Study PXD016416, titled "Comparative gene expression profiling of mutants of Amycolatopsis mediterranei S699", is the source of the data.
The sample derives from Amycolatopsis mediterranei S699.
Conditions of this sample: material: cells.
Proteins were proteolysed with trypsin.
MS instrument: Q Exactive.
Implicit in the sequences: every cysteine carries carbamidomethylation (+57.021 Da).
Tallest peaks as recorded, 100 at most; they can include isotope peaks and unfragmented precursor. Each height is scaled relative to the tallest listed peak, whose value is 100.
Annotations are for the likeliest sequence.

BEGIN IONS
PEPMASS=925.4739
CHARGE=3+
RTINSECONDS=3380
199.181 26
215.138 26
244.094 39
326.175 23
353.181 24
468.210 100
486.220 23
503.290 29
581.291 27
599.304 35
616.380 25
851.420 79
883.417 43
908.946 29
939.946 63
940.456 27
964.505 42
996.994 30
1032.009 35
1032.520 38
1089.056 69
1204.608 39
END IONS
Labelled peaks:
y4+ 503.290
y5+ +L 616.380
y10+ 1204.608
y15++ 883.417
y16++ +L 939.946
y18++ +AI 1032.009
b4+ 486.220
b5+ +I 599.304
y15-CH4SO++ 851.420
b3-H2O+ 353.181
b4-H2O+ 468.210
b5-H2O+ 581.291
a2+ 215.138
internal-QD 244.094
y16++ iso1 940.456
y18++ iso1 1032.520
Proposed peptides:
  ELQDIIAILGM(+15.99)DELSEEDKLTVQR	0.90
Modifications: oxidation on M11
Precursor error: -2.0 ppm
Intensity explained: 75%
Cleavages seen: 8 of 23
Protein: ATP synthase subunit beta (atpD, A0A9R0UD36)
Position in protein: 382-405
Order not fixed by the main ion series: E1-D4, A7-I8, G10-L14, S15-K19, T21-R24